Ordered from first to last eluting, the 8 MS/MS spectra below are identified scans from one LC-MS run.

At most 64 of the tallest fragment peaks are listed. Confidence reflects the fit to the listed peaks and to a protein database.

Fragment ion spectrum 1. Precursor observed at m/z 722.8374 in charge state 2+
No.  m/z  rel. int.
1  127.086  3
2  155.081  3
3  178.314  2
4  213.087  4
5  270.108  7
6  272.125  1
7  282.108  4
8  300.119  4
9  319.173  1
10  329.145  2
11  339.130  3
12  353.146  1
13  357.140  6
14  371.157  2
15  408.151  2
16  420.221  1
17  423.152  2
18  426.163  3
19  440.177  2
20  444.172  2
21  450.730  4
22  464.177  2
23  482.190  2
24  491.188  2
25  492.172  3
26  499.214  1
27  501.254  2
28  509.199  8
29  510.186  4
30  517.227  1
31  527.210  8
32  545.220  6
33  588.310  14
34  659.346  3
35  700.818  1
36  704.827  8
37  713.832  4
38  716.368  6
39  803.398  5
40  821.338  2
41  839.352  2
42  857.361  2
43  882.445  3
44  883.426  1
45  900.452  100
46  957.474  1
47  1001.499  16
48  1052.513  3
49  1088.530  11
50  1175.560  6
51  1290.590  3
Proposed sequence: GPDSSTPSGAPATGSR, 0.99
Modified residues: none | Chemical formula: C57H93N19O25 | Error: +0.9 ppm
Ions assigned: 127.086 [a2]; 155.081 [b2]; 213.087 [int PD]; 270.108 [b3]; 282.108 [int PDS-H2O]; 300.119 [int PDS]; 319.173 [y3]; 329.145 [a4]; 339.130 [b4-H2O]; 357.140 [b4]; 420.221 [y4]; 426.163 [b5-H2O]; 444.172 [b5]; 450.730 [y10²⁺]; 501.254 [y11²⁺]; 517.227 [a6]; 527.210 [b6-H2O]; 545.220 [b6]; 588.310 [y6]; 659.346 [y7]; 713.832 [parent-H2O²⁺]; 716.368 [y8]; 803.398 [y9]; 839.352 [b10-H2O]; 857.361 [b10]; 882.445 [y10-H2O]; 883.426 [y10-NH3]; 900.452 [y10]; 1001.499 [y11]; 1088.530 [y12]; 1175.560 [y13]; 1290.590 [y14]

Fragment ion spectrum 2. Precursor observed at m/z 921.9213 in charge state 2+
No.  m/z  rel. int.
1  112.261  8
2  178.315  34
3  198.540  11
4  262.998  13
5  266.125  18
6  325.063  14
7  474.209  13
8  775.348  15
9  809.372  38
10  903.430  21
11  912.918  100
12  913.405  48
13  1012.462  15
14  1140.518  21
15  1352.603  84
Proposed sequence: QPHQPDQPAFSSSSSSR, 0.90
Modified residues: none | Chemical formula: C76H115N25O29 | Error: -0.7 ppm
Ions assigned: 266.125 [int HQ]; 474.209 [b4-NH3]; 809.372 [y15²⁺]; 912.918 [parent-H2O²⁺]; 913.405 [parent-NH3²⁺]; 1012.462 [y10]; 1140.518 [y11]; 1352.603 [y13]

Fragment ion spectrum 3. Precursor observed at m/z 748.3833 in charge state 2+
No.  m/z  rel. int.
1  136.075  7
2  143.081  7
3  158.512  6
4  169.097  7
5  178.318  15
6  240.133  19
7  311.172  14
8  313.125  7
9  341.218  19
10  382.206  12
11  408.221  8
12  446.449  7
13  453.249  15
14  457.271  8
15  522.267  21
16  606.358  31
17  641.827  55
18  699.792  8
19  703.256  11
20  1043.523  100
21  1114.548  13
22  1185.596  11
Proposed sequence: AAAPAAPANGASVSANR, 0.90
Modified residues: none | Chemical formula: C61H102N22O22 | Error: -1.2 ppm
Ions assigned: 143.081 [b2]; 169.097 [int AP]; 240.133 [int AAP]; 311.172 [b4]; 382.206 [b5]; 408.221 [int PAAPA]; 453.249 [b6]; 522.267 [y11²⁺]; 641.827 [y14²⁺]; 1043.523 [y11]; 1114.548 [y12]; 1185.596 [y13]

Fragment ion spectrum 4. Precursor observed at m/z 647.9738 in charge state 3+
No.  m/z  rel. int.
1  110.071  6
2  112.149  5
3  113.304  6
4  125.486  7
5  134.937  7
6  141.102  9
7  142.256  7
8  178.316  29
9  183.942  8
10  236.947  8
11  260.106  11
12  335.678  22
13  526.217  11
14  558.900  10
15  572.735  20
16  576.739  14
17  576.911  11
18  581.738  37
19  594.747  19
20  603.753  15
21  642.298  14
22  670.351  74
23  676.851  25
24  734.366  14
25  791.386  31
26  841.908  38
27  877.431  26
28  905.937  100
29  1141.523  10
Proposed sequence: MGATNDSRPDNLPPSQGGK, 0.90
Modified residues: none | Chemical formula: C78H128N26O30S | Error: -0.8 ppm
Ions assigned: 260.106 [b3]; 335.678 [y7²⁺]; 642.298 [parent-NH3³⁺]; 670.351 [y7]; 676.851 [y13²⁺]; 734.366 [y14²⁺]; 791.386 [y15²⁺]; 841.908 [y16²⁺]; 877.431 [y17²⁺]; 905.937 [y18²⁺]

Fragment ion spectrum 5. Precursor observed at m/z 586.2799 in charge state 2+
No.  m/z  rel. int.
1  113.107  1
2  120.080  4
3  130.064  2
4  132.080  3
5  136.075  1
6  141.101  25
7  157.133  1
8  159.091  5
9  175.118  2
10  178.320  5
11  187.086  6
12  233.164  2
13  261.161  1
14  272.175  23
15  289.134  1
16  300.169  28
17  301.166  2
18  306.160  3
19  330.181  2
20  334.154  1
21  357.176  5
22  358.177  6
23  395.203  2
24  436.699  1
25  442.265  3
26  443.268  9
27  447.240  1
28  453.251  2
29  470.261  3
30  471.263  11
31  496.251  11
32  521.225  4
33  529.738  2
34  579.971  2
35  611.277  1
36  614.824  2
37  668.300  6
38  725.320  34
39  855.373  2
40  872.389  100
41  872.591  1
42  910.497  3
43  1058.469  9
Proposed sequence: IWFGGDTGYR, 0.99
Modified residues: none | Chemical formula: C55H74N14O15 | Error: -0.5 ppm
Ions assigned: 120.080 [immonium F]; 136.075 [immonium Y]; 159.091 [immonium W]; 175.118 [y1]; 272.175 [a2]; 300.169 [b2]; 306.160 [int WF-CO]; 334.154 [int WF]; 395.203 [y3]; 436.699 [y8²⁺]; 447.240 [b3]; 496.251 [y4]; 521.225 [y9-NH3²⁺]; 529.738 [y9²⁺]; 611.277 [y5]; 668.300 [y6]; 725.320 [y7]; 872.389 [y8]; 1058.469 [y9]

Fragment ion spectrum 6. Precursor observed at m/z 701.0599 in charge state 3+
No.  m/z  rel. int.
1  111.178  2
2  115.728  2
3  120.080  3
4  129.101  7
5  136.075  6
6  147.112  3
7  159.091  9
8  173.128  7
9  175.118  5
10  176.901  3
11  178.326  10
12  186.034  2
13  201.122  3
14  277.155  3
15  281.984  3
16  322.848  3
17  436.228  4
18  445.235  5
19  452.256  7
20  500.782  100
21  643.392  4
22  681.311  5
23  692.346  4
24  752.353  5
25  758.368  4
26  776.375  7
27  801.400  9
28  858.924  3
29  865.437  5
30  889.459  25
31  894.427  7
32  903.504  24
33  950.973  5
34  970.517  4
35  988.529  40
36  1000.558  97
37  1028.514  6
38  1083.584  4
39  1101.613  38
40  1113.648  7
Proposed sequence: KPSSTSSTLVLPPYVQGALR, 0.90
Modified residues: none | Chemical formula: C94H157N25O29 | Error: -0.0 ppm
Ions assigned: 136.075 [immonium Y]; 175.118 [y1]; 436.228 [b9-H2O²⁺]; 445.235 [b9²⁺]; 452.256 [y8²⁺]; 500.782 [y9²⁺]; 643.392 [y6]; 758.368 [b8-H2O]; 776.375 [b8]; 889.459 [b9]; 903.504 [y8]; 970.517 [b10-H2O]; 988.529 [b10]; 1000.558 [y9]; 1101.613 [b11]; 1113.648 [y10]

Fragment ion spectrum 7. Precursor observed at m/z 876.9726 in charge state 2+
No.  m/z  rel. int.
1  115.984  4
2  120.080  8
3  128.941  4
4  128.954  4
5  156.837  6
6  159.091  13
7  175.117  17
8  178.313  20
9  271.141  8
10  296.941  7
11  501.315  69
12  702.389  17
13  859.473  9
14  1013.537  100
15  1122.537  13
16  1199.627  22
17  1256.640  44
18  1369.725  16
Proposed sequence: IAAQLGWPVDASANALR, 0.90
Modified residues: none | Chemical formula: C78H125N23O23 | Error: -0.7 ppm
Ions assigned: 159.091 [immonium W]; 175.117 [y1]; 271.141 [int AAQ]; 702.389 [y7]; 1013.537 [y10]; 1199.627 [y11]; 1256.640 [y12]; 1369.725 [y13]

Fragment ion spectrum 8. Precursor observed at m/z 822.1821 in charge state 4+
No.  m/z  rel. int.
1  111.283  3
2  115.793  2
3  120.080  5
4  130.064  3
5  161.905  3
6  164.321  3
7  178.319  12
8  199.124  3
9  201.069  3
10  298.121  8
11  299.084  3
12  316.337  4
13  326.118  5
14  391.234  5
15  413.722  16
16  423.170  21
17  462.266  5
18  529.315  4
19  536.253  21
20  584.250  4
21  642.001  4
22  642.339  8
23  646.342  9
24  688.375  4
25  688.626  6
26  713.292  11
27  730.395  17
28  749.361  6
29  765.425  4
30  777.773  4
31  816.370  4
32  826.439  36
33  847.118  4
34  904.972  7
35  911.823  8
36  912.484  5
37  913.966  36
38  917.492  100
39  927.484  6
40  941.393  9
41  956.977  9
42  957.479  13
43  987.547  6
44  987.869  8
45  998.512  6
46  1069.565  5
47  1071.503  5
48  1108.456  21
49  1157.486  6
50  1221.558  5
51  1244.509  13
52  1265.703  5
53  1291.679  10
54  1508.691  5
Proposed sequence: C[Nethylmaleimide]PPLPPFESLPRPGAAAPPPVAATPAEPERK, 0.90
Modified residues: N-ethylmaleimide on C1 | Chemical formula: C150H233N39O42S | Error: -0.7 ppm
Ions assigned: 120.080 [immonium F]; 201.069 [a1]; 298.121 [a2]; 326.118 [b2]; 391.234 [int PPPV]; 413.722 [y7²⁺]; 423.170 [b3]; 529.315 [y4]; 536.253 [b4]; 730.395 [y14²⁺]; 826.439 [y7]; 904.972 [b17-H2O²⁺]; 913.966 [b17²⁺]; 917.492 [y27³⁺]; 927.484 [y8]; 987.547 [y29³⁺]; 998.512 [y9]; 1069.565 [y10]; 1265.703 [y12]
Probably mixed in: HFSTYLEDDISSEDIEDMYR (3+), giving 584.250 [y4]; 713.292 [y5]; 749.361 [b6]; 1108.456 [b9]; 1244.509 [y10]

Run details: Species listed for the study: Yarrowia lipolytica and Rhodotorula toruloides. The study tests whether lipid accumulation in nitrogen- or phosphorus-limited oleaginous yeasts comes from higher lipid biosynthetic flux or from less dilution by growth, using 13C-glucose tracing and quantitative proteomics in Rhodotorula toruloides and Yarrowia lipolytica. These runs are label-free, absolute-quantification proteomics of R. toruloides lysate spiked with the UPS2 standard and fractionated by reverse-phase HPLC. The sample: strain: IFO0880; material: cells; method: label-free data-dependent acquisition, Orbitrap Fusion Lumos. For digestion, trypsin was used. Fragmentation: HCD.